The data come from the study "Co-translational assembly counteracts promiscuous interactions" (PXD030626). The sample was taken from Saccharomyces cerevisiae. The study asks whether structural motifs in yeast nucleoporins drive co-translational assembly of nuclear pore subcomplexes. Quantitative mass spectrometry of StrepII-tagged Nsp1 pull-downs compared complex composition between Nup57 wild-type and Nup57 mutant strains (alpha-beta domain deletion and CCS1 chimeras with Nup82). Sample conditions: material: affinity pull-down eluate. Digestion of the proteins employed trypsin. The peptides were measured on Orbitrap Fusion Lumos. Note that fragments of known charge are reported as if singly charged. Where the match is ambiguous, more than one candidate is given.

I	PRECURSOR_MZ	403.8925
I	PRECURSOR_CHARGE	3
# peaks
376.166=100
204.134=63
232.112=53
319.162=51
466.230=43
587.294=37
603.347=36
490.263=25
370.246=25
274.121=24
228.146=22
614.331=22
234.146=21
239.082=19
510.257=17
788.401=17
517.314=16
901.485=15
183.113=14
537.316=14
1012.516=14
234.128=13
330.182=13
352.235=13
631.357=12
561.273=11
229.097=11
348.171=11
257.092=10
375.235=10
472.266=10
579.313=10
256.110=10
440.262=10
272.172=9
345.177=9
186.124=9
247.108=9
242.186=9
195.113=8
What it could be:
1) KLQFNLFDGK | 0.99
Mass error: +0.3 ppm
Share of listed intensity explained: 32%
From protein: Maintenance of telomere capping protein 1 (MTC1, P47018)
Location: 285-294
Taxon: Saccharomyces cerevisiae
Observed mass: 1208.656 Da
Stretches of unproven order: K1-L2, G9-K10
Peak annotations: 186.124 [y(2)-H2O], 204.134 [y(2)], 242.186 [b(2)], 319.162 [y(3)], 352.235 [b(3)-H2O], 370.246 [b(3)], 466.230 [y(4)], 517.314 [b(4)], 579.313 [y(5)], 614.331 [b(5)-NH3], 631.357 [b(5)]